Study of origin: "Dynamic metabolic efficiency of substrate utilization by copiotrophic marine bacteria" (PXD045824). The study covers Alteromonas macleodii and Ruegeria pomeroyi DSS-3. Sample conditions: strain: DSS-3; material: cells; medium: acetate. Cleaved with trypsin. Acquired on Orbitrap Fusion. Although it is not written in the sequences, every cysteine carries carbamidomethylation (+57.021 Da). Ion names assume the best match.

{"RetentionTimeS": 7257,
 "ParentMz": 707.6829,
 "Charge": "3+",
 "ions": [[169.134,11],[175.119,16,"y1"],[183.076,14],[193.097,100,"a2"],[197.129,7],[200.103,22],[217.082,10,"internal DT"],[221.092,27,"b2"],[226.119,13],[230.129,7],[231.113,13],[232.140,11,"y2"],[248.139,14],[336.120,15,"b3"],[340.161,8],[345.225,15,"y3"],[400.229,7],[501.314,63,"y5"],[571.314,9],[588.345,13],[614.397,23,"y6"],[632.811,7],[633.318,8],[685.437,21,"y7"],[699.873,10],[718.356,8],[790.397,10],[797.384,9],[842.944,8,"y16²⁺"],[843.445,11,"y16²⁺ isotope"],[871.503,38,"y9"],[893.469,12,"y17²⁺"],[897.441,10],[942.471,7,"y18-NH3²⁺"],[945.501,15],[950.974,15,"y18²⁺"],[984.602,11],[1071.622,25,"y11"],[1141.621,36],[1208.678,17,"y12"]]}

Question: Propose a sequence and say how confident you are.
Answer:
  GYDTSNFQHSLGEALGVIGR (99%)

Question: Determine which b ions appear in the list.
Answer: b2 and b3.

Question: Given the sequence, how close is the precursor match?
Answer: The computed m/z is 707.6835; the error is therefore -0.9 ppm.